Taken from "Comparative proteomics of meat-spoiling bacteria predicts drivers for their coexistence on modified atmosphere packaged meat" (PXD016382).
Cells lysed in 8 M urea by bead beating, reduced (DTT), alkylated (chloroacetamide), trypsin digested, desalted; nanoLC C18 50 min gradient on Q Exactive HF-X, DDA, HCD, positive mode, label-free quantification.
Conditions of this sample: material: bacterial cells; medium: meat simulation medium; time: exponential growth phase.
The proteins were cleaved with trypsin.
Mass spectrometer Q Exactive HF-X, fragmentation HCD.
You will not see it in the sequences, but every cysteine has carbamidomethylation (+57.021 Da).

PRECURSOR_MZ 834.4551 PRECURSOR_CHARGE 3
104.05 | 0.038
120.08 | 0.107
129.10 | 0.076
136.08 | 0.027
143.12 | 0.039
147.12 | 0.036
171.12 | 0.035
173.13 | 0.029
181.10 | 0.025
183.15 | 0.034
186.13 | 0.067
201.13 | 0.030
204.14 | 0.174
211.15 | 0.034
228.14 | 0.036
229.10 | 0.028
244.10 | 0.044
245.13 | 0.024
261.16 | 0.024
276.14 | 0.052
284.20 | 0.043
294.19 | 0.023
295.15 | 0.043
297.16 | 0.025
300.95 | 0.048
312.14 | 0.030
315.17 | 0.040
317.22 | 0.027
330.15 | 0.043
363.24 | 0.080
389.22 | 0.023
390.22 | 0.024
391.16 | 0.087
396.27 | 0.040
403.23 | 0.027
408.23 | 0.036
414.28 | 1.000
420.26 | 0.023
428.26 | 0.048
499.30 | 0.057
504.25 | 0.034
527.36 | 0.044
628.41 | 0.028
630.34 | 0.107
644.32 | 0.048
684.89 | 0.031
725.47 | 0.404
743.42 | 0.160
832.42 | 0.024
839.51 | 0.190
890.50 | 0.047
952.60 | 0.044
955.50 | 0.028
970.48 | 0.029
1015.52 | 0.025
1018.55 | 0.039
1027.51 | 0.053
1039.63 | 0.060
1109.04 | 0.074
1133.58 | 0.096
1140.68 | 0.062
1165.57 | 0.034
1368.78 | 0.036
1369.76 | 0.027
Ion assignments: 147.12: y_1 +K | 204.14: y_2 +G | 317.22: y_3 +I | 414.28: y_4 +P | 527.36: y_5 +I | 628.41: y_6 +T | 725.47: y_7 +P | 363.24: y_7²⁺ | 839.51: y_8 +N | 420.26: y_8²⁺ | 952.60: y_9 +L | 1039.63: y_10 +S | 1140.68: y_11 +T | 1368.78: y_13 +PM | 684.89: y_13²⁺ | 186.13: b_2 +GK | 315.17: b_3 +E | 428.26: b_4 +I | 499.30: b_5 +A | 630.34: b_6 +M | 743.42: b_7 +I | 890.50: b_8 +F | 1018.55: b_9 +Q | 1133.58: b_10 +D | 129.10: y_1-H2O | 396.27: y_4-H2O | 297.16: b_3-H2O | 143.12: IG-CO internal | 171.12: IG internal | 173.13: SL-CO internal | 183.15: IP-CO internal | 201.13: SL internal | 211.15: IP internal | 228.14: LN internal | 229.10: PM internal | 244.10: QD internal | 245.13: MI internal | 261.16: IF internal | 276.14: FQ internal | 312.14: PMT-H2O internal | 330.15: PMT internal | 389.22: IFQ internal | 391.16: FQD internal | 504.25: IFQD internal | 644.32: PMTSLN internal | 104.05: M immonium | 120.08: F immonium
Best candidate: GKEIAMIFQDPMTSLNPTIPIGK
Confidence in the match: 0.99
Next best: none close
Mods: none; Elemental formula: C112H185N27O33S2; Monoisotopic mass: 2500.3070 Da; Matched intensity: 87%; Bonds covered: 20 of 22; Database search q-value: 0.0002; Precursor neutral mass: 2500.343 Da